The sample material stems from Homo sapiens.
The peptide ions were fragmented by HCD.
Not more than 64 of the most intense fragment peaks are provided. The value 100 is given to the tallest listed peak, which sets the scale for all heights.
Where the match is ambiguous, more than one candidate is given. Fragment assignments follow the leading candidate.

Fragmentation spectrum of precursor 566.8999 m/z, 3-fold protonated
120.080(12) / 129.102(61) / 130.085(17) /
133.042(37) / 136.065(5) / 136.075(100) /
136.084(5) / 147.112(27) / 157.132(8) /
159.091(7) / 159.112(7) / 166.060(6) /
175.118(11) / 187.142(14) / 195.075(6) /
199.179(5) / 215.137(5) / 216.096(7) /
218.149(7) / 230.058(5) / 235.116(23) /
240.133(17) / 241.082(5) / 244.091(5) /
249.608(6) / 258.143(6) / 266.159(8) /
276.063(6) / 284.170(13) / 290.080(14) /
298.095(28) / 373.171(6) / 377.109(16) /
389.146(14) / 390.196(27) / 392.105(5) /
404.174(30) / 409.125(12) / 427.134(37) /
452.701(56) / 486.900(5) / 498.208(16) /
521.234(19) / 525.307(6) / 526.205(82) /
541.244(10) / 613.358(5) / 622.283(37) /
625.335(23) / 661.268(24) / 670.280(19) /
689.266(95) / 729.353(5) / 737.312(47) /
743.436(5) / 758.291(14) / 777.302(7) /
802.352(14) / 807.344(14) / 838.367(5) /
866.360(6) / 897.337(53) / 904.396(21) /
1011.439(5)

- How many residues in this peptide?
  13 residues long.

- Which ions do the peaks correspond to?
  147.112,y1 +K
390.196,y3 +NE
521.234,y4 +M
622.283,y5 +T
737.312,y6 +D
897.337,y7 +C[Carbamidomethyl]
298.095,b2 +HC[Carbamidomethyl]
427.134,b3 +E
526.205,b4 +V
689.266,b5 +Y
802.352,b6 +L
129.102,y1-18
130.085,y1-17
258.143,y2-18
373.171,y3-17
409.125,b3-18
498.208,a4
661.268,a5
216.096,int NE-28
244.091,int NE
276.063,int C[Carbamidomethyl]D
290.080,int C[Carbamidomethyl]E
377.109,int C[Carbamidomethyl]DT
389.146,int C[Carbamidomethyl]EV
133.042,imm(C(cam))
136.075,imm(Y)

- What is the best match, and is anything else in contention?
  HC[Carbamidomethyl]EVYLC[Carbamidomethyl]DTMNEK, probability 99%
Another precursor seems to contribute: LAKTYETTLEKC[Carbamidomethyl]C[Carbamidomethyl]AAADPHEC[Carbamidomethyl]YAK, 5+, precursor 566.86. Ions: y2 218.149, y4 541.244, y5 670.280, y6 807.344, y7 904.396